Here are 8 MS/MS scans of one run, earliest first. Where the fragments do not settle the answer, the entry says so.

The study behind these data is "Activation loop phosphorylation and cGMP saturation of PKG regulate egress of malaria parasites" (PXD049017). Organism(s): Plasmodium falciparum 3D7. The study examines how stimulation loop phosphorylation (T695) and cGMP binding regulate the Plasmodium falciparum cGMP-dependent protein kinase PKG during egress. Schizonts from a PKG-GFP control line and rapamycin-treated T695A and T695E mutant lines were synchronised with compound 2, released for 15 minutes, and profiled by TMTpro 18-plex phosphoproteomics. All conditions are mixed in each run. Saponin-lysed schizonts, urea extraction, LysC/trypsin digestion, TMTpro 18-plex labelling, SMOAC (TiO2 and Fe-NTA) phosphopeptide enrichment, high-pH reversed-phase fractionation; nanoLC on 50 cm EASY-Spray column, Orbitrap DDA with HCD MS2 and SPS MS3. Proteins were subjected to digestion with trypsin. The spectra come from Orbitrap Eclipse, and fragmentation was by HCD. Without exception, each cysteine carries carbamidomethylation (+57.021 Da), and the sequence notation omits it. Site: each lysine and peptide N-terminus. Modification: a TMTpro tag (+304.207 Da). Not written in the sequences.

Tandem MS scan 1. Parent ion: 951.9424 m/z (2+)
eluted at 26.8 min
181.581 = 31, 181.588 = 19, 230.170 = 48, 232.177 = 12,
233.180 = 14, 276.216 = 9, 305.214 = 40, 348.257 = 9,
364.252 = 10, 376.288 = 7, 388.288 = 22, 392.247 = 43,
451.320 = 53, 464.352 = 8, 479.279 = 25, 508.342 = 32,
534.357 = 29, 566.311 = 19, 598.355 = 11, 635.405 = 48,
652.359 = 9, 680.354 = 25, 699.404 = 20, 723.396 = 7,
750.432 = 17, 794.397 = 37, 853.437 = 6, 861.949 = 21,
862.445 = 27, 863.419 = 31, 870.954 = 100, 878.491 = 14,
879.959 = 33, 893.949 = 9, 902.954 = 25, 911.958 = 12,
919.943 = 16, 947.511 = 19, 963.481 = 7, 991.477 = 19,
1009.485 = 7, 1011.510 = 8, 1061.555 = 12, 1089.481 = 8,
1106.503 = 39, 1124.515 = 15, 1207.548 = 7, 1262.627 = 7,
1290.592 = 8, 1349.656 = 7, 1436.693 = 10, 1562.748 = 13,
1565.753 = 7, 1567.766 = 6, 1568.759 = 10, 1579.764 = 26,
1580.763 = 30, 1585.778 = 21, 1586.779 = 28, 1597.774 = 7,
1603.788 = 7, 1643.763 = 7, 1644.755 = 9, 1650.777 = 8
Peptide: SSSNNS[Phospho]QDTM[Oxidation]K
Reliability: very likely, 85%
Runners-up: SSSNNSQDT[Phospho]M[Oxidation]K - long shot, 10%
Matched peaks for the first candidate:
451.320 → y1 +K
598.355 → y2 +M[Oxidation]
699.404 → y3 +T
392.247 → b1 +S
479.279 → b2 +S
566.311 → b3 +S
680.354 → b4 +N
794.397 → b5 +N
534.357 → y2-64
635.405 → y3-64
750.432 → y4-64
878.491 → y5-64
1011.510 → y6-98
863.419 → b6-98
991.477 → b7-98
1106.503 → b8-98
1207.548 → b9-98
364.252 → a1
652.359 → a4
902.954 → prec-98^2
919.943 → prec-64^2
305.214 → cleaved tag

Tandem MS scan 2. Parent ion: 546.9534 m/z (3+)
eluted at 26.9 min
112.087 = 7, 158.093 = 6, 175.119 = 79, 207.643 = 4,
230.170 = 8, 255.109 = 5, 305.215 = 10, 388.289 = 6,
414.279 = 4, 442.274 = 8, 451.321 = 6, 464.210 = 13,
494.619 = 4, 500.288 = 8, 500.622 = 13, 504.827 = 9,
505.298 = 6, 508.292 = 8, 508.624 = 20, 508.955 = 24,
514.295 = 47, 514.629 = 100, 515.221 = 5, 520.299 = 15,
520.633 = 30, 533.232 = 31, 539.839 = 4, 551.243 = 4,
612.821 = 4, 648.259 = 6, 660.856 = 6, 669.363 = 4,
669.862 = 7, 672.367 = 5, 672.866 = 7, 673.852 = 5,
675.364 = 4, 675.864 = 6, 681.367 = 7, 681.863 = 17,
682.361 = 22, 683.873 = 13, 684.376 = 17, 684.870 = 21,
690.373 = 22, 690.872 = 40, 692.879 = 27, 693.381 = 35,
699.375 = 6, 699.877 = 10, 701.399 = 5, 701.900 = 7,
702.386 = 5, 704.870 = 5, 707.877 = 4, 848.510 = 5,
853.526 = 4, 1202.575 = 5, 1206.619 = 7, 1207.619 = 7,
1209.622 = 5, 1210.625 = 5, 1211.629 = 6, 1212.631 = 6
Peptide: KRDS[Phospho]SSDR
Reliability: very likely, 95%
Matched peaks:
175.119 → y1 +R
464.210 → y4 +SSD
504.827 → b3^2 +KRD
675.364 → b6^2 +S[Phospho]SS
158.093 → y1-17
533.232 → y5-98
648.259 → y6-98
683.873 → b7-98^2
514.295 → prec-98^3
112.087 → imm(R-17)
305.215 → cleaved tag
675.864 → b6^2 iso1
684.376 → b7-98^2 iso1

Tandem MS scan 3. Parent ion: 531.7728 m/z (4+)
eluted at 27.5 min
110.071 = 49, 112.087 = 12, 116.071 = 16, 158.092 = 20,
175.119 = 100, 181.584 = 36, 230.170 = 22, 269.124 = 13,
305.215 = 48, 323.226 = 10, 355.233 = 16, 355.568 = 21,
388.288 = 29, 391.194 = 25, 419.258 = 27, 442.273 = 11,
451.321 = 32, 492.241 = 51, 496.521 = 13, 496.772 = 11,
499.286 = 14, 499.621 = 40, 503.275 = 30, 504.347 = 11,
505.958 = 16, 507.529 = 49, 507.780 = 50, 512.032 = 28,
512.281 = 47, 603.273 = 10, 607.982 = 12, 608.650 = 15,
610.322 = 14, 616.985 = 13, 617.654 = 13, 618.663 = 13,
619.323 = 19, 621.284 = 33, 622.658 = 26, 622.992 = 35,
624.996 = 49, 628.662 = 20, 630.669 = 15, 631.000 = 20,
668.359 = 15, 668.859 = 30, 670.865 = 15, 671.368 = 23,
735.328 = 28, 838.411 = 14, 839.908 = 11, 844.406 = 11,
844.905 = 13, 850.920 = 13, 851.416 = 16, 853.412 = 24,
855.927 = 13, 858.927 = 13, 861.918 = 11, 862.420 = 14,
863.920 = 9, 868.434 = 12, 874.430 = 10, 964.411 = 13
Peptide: KRTS[Phospho]NNNETSER
Reliability: toss-up, 50%
Runners-up: KRT[Phospho]SNNNETSER - toss-up, 40%
Matched peaks for the first candidate:
175.119 → y1 +R
391.194 → y3 +SE
492.241 → y4 +T
621.284 → y5 +E
735.328 → y6 +N
158.092 → y1-17
603.273 → y5-18
858.927 → b9-17^2
112.087 → imm(R-17)
305.215 → cleaved tag

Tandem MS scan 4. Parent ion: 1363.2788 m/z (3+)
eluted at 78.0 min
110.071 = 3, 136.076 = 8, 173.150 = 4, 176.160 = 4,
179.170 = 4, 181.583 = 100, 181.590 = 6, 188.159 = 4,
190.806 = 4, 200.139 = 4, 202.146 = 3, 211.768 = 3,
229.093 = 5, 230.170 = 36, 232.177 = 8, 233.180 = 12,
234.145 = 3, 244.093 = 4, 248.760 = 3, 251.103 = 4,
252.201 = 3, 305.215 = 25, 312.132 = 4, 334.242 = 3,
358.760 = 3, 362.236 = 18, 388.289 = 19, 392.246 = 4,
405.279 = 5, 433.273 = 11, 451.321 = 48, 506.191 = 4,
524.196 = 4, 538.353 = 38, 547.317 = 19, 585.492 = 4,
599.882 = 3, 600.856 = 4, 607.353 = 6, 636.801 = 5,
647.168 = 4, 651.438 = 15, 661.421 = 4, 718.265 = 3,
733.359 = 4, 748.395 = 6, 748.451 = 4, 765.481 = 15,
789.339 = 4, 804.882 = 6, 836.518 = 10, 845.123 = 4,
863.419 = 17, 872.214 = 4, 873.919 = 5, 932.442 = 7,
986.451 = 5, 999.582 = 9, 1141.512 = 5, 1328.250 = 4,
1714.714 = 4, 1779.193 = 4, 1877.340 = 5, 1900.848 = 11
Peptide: GANSNDSQRNYNFSEM[Oxidation]NNINESS[Phospho]DYANLSK
Reliability: long shot, 35%
Runners-up: GANSNDSQRNYNFSEM[Oxidation]NNINES[Phospho]SDYANLSK - long shot, 30%; GANSNDSQRNYNFS[Phospho]EM[Oxidation]NNINESSDYANLSK - long shot, 10%; GANSNDS[Phospho]QRNYNFSEM[Oxidation]NNINESSDYANLSK - long shot, 5%; something else - long shot, 20%
Matched peaks for the first candidate:
451.321 → y1 +K
538.353 → y2 +S
651.438 → y3 +L
765.481 → y4 +N
836.518 → y5 +A
999.582 → y6 +Y
362.236 → b1 +G
433.273 → b2 +A
547.317 → b3 +N
748.395 → b5 +SN
863.419 → b6 +D
748.451 → y4-17
932.442 → b7-18
986.451 → b15-17^2
334.242 → a1
405.279 → a2
229.093 → int. NN
244.093 → int. NE
136.076 → imm(Y)
305.215 → cleaved tag

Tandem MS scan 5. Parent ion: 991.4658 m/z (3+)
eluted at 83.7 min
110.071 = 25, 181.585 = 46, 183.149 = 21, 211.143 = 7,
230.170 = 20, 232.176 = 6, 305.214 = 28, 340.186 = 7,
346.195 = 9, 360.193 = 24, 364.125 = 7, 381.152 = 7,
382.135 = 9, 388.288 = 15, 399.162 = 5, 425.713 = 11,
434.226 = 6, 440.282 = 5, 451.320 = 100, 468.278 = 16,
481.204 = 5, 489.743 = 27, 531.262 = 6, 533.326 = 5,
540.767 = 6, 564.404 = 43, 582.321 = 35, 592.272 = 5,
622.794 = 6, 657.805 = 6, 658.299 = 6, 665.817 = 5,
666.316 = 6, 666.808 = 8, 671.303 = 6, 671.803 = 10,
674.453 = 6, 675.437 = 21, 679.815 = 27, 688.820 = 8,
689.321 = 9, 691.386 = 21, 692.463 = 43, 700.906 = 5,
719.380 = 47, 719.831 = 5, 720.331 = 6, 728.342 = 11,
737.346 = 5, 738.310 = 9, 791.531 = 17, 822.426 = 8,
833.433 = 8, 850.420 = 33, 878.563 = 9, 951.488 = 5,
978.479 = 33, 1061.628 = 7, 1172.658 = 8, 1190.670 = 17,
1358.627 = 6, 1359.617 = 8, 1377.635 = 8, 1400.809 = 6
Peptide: YNHMQT[Phospho]SNNPIES[Phospho]NSVQIK
Reliability: likely, 80%
Runners-up: YNHMQTS[Phospho]NNPIES[Phospho]NSVQIK - long shot, 15%
Matched peaks for the first candidate:
451.320 → y1 +K
564.404 → y2 +I
692.463 → y3 +Q
791.531 → y4 +V
878.563 → y5 +S
468.278 → b1 +Y
582.321 → b2 +N
719.380 → b3 +H
360.193 → b3^2
850.420 → b4 +M
425.713 → b4^2
978.479 → b5 +Q
489.743 → b5^2
674.453 → y3-18
675.437 → y3-17
1061.628 → y7-98
1190.670 → y8-98
1400.809 → y10-98
700.906 → y10-98^2
531.262 → b6-98^2
688.820 → b9-98^2
737.346 → b10-98^2
440.282 → a1
691.386 → a3
822.426 → a4
183.149 → int. PI-28
211.143 → int. PI
340.186 → int. PIE
110.071 → imm(H)
305.214 → cleaved tag
689.321 → b9-98^2 iso1

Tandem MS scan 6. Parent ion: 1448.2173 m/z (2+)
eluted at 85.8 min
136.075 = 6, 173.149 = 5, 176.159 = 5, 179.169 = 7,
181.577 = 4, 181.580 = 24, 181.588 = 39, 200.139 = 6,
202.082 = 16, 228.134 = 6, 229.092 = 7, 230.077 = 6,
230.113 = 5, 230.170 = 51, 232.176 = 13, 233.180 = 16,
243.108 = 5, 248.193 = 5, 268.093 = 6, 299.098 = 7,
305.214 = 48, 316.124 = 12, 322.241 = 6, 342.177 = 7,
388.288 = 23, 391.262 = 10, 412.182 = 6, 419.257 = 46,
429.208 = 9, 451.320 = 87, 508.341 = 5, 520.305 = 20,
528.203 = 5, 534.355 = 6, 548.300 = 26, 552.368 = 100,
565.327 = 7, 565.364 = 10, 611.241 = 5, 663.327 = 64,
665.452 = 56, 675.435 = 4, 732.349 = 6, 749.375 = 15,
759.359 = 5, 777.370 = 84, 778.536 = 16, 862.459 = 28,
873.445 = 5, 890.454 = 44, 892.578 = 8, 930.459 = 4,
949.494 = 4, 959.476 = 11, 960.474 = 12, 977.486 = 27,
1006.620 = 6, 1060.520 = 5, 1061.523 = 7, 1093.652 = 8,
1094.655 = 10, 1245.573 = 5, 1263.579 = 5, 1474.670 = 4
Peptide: NEDNISTS[Phospho]DTQNVSNNIITK
Reliability: toss-up, 45%
Runners-up: NEDNIST[Phospho]SDTQNVSNNIITK - long shot, 30%; NEDNISTSDT[Phospho]QNVSNNIITK - long shot, 20%
Matched peaks for the first candidate:
451.320 → y1 +K
552.368 → y2 +T
665.452 → y3 +I
778.536 → y4 +I
892.578 → y5 +N
1006.620 → y6 +N
1093.652 → y7 +S
419.257 → b1 +N
548.300 → b2 +E
663.327 → b3 +D
777.370 → b4 +N
890.454 → b5 +I
977.486 → b6 +S
534.355 → y2-18
759.359 → b4-18
959.476 → b6-18
1060.520 → b7-18
391.262 → a1
520.305 → a2
749.375 → a4
862.459 → a5
949.494 → a6
200.139 → int. NI-28
202.082 → int. SN
228.134 → int. NI
229.092 → int. NN
230.077 → int. DN
230.113 → int. TQ
243.108 → int. QN
316.124 → int. SNN
342.177 → int. QNV
429.208 → int. QNVS
305.214 → cleaved tag
960.474 → b6-18 iso1
1094.655 → y7 iso1

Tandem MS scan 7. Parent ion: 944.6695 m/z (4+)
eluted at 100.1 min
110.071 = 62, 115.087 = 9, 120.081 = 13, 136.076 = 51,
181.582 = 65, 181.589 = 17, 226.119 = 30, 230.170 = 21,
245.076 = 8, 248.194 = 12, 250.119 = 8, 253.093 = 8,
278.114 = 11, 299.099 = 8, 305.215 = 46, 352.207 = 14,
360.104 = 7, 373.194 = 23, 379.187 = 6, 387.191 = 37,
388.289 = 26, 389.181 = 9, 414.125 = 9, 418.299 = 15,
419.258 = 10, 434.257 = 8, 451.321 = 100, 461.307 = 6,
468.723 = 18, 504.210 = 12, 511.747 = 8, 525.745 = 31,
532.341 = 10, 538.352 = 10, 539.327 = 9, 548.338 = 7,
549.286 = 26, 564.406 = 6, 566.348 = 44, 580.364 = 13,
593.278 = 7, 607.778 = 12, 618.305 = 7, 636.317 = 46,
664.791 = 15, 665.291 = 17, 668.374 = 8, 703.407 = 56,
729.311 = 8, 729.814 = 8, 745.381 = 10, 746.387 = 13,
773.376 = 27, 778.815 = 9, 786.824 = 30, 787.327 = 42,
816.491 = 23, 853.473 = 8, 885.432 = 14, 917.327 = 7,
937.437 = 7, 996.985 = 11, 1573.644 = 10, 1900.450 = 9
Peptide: EDSHYNYDEDLPQYDS[Phospho]NDDFLIHDK
Reliability: very likely, 95%
Runners-up: EDSHYNYDEDLPQY[Phospho]DSNDDFLIHDK - long shot, 5%
Matched peaks for the first candidate:
451.321 → y1 +K
566.348 → y2 +D
703.407 → y3 +H
352.207 → y3^2
816.491 → y4 +I
434.257 → b1 +E
549.286 → b2 +D
636.317 → b3 +S
773.376 → b4 +H
387.191 → b4^2
468.723 → b5^2 +Y
525.745 → b6^2 +N
664.791 → b8^2 +YD
729.311 → b9^2 +E
786.824 → b10^2 +D
548.338 → y2-18
745.381 → y10-98^2
996.985 → y14-98^2
618.305 → b3-18
226.119 → int. PQ
245.076 → int. DE
250.119 → int. YN-28
253.093 → int. HD
278.114 → int. YN
360.104 → int. DED
389.181 → int. PQY
504.210 → int. PQYD
110.071 → imm(H)
120.081 → imm(F)
136.076 → imm(Y)
305.215 → cleaved tag
665.291 → b8^2 iso1
729.814 → b9^2 iso1
787.327 → b10^2 iso1

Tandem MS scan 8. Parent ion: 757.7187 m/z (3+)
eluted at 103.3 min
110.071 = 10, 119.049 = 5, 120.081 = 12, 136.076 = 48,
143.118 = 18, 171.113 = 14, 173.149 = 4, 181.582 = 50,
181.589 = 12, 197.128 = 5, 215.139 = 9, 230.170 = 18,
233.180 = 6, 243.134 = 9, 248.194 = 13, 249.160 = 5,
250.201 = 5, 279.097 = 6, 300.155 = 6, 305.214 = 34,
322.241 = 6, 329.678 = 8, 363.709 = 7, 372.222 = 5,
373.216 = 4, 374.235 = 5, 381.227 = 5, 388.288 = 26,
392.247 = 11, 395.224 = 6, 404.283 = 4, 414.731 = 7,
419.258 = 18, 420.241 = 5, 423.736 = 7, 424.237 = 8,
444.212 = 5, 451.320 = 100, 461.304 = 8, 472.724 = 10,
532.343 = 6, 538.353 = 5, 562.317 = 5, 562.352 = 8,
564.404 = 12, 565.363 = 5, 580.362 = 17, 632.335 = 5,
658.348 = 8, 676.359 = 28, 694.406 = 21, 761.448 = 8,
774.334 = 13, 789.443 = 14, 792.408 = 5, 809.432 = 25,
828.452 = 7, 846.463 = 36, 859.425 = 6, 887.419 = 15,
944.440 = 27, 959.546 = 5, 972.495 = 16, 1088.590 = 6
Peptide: STS[Phospho]NIGIELYDNEK
Reliability: toss-up, 60%
Runners-up: ST[Phospho]SNIGIELYDNEK - long shot, 35%
Matched peaks for the first candidate:
451.320 → y1 +K
580.362 → y2 +E
694.406 → y3 +N
809.432 → y4 +D
972.495 → y5 +Y
392.247 → b1 +S
774.334 → b4 +TS[Phospho]N
887.419 → b5 +I
944.440 → b6 +G
562.352 → y2-18
792.408 → y4-17
562.317 → b3-98
676.359 → b4-98
789.443 → b5-98
846.463 → b6-98
959.546 → b7-98
1088.590 → b8-98
859.425 → a5
143.118 → int. IG-28
171.113 → int. IG
215.139 → int. IE-28
243.134 → int. IE
279.097 → int. YD
300.155 → int. GIE
136.076 → imm(Y)
305.214 → cleaved tag